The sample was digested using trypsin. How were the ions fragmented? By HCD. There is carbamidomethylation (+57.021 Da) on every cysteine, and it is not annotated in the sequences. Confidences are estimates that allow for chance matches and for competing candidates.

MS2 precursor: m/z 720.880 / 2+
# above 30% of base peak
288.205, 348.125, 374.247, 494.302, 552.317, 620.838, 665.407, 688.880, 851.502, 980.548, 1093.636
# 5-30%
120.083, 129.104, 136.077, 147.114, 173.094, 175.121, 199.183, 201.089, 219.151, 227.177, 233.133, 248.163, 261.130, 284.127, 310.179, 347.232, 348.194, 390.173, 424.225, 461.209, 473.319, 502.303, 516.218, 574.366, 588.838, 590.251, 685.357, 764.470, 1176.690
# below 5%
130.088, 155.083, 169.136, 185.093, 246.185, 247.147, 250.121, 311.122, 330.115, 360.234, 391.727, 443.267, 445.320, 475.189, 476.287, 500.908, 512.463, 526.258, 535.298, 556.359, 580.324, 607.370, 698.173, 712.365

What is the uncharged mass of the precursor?
1439.745 Da = 2 × (m/z − 1.00728).

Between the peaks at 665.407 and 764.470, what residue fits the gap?
Gap 99.063: valine (V), residue mass 99.068.

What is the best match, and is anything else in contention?
AEM[Oxidation]LESVIKNYK, probability 99%

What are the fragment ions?
129.104: y1-H2O, 130.088: y1-NH3, 136.077: imm Y, 147.114: y1, 173.094: a2, 201.089: b2, 284.127: b3-CH4SO, 310.179: y2, 330.115: b3-H2O, 348.125: b3, 390.173: int. EM[Oxidation]L, 424.225: y3, 461.209: b4, 526.258: b5-CH4SO, 535.298: y4-NH3, 552.317: y4, 588.838: y10-CH4SO++, 590.251: b5, 620.838: y10++, 665.407: y5, 685.357: y11++, 688.880: precursor-CH4SO++, 712.365: precursor-NH3++, 764.470: y6, 851.502: y7, 980.548: y8, 1093.636: y9